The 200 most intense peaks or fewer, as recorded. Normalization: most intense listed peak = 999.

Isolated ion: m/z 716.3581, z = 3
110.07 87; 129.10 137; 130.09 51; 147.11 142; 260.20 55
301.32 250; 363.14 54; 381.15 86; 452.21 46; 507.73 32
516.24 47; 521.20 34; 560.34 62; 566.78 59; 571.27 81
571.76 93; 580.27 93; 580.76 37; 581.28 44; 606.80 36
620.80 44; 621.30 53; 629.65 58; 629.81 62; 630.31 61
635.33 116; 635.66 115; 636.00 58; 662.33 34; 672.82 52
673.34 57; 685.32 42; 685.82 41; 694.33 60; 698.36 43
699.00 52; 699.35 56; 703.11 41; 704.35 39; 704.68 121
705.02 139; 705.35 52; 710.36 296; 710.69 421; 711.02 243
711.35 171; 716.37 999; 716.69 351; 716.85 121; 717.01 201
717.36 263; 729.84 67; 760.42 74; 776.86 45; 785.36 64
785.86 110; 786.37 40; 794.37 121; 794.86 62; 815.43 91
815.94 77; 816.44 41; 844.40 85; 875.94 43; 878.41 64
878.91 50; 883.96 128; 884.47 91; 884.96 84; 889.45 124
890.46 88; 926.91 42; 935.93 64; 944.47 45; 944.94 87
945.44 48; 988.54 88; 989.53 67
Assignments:
m/z 147.11: y1 +K
m/z 260.20: y2 +I
m/z 560.34: y5 +VSN
m/z 760.42: y7 +AE
m/z 889.45: y8 +E
m/z 988.54: y9 +V
m/z 815.43: y14^2+
m/z 883.96: y15^2+ +H
m/z 635.33: y16^3+ +H
m/z 381.15: b3 +ENH
m/z 452.21: b7^2+
m/z 516.24: b8^2+ +Q
m/z 580.27: b9^2+ +Q
m/z 629.81: b10^2+ +V
m/z 694.33: b11^2+ +E
m/z 729.84: b12^2+ +A
m/z 794.37: b13^2+ +E
m/z 129.10: y1-18
m/z 130.09: y1-17
m/z 363.14: b3-18
m/z 507.73: b8-17^2+
m/z 571.27: b9-18^2+
m/z 571.76: b9-17^2+
m/z 620.80: b10-18^2+
m/z 621.30: b10-17^2+
m/z 685.32: b11-18^2+
m/z 785.36: b13-18^2+
m/z 785.86: b13-17^2+
m/z 878.41: b15-18^2+
m/z 935.93: b16-17^2+
m/z 710.36: parent-18^3+
m/z 710.69: parent-17^3+
m/z 110.07: Imm-H
m/z 630.31: b10^2+ iso1
m/z 635.66: y16^3+ iso1
m/z 636.00: y16^3+ iso2
m/z 685.82: b11-18^2+ iso1
m/z 711.02: parent-17^3+ iso1
m/z 711.35: parent-17^3+ iso2
m/z 794.86: b13^2+ iso1
m/z 878.91: b15-18^2+ iso1
m/z 884.47: y15^2+ iso1
m/z 884.96: y15^2+ iso2
m/z 890.46: y8 iso1
m/z 989.53: y9 iso1
Suggested sequence: ENHHRTQQQVEAEVSNIK (high, 99%)
PTMs: none | Formula: C88H143N31O32 | Theoretical neutral mass: 2146.0515 Da | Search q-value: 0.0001 | Protein match: COP9 signalosome complex subunit 7b (Cops7b, Q8BV13) | Residues: 200-217 | Precursor neutral mass: 2146.052 Da

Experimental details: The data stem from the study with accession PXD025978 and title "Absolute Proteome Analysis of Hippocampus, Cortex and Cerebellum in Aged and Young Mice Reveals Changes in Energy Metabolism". Organism(s): Mus musculus. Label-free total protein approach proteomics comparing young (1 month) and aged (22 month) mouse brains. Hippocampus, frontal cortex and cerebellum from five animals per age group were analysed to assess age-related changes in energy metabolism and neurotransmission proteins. Proteins were proteolysed with trypsin. Instrument: Q Exactive HF; fragmentation: HCD.